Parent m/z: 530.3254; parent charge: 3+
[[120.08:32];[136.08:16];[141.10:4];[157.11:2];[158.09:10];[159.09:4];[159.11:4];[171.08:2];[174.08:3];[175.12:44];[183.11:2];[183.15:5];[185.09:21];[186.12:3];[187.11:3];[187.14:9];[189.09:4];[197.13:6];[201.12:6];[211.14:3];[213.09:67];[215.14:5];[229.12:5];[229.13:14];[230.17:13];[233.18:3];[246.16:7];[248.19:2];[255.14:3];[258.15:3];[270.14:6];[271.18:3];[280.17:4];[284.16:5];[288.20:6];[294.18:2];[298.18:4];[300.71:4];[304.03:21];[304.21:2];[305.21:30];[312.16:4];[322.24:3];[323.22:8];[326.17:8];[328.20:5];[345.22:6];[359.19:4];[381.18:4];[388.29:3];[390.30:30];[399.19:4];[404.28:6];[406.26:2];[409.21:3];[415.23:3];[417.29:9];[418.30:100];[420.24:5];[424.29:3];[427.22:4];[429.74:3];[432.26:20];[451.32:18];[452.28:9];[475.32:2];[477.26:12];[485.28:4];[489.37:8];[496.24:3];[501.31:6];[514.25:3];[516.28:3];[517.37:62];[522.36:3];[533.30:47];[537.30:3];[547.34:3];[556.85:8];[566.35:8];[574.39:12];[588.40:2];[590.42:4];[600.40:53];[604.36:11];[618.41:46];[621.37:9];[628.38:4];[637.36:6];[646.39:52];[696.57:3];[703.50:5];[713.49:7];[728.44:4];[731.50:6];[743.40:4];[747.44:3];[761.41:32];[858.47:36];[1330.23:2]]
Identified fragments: 175.12 y1 | 246.16 y2 | 345.22 y3 | 432.26 y4 | 533.30 y5 | 646.39 y6 | 761.41 y7 | 858.47 y8 | 429.74 y8++ | 418.30 b1 | 517.37 b2 | 618.41 b3 | 731.50 b4 | 157.11 y1-H2O | 158.09 y1-NH3 | 229.13 y2-NH3 | 328.20 y3-NH3 | 415.23 y4-NH3 | 516.28 y5-NH3 | 628.38 y6-H2O | 743.40 y7-H2O | 600.40 b3-H2O | 713.49 b4-H2O | 390.30 a1 | 489.37 a2 | 590.42 a3 | 703.50 a4 | 159.11 int SV-CO | 171.08 int TS-H2O | 183.11 int VT-H2O | 183.15 int LP-CO | 185.09 int PD-CO | 187.11 int SV | 187.14 int TL-CO | 189.09 int TS | 197.13 int TL-H2O | 201.12 int VT | 211.14 int LP | 213.09 int PD | 215.14 int TL | 229.12 int DI | 258.15 int SVA | 326.17 int LPD | 359.19 int TSVA | 427.22 int TLPD | 514.25 int PDITS | 305.21 cleaved tag
What it could be:
  (tmtpro)-LVTLPDITSVAR	99%
Modified residues: a TMTpro tag on the N-terminus
Chemical formula: C65[13C]7H126N16[15N]2O21
Calculated mass: 1587.9520 Da
Cleavages seen: 11 of 11
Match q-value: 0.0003
Protein: Serine dehydratase-like (Sdsl, A0A6N3IN21)
Position in protein: 216-227
Measured neutral mass: 1587.954 Da

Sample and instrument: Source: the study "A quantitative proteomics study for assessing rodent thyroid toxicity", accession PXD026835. The origin of the sample is Rattus norvegicus. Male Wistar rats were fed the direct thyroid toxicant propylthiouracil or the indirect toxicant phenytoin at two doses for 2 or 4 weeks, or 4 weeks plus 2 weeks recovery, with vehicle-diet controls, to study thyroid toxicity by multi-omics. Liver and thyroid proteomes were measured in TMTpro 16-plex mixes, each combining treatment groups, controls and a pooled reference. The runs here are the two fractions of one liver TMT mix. Sample conditions: strain: Wistar (RjHan:WI), male; material: liver; fraction: 1. The proteins were cleaved with trypsin. The instrument was Q Exactive HF, and the fragmentation method was HCD.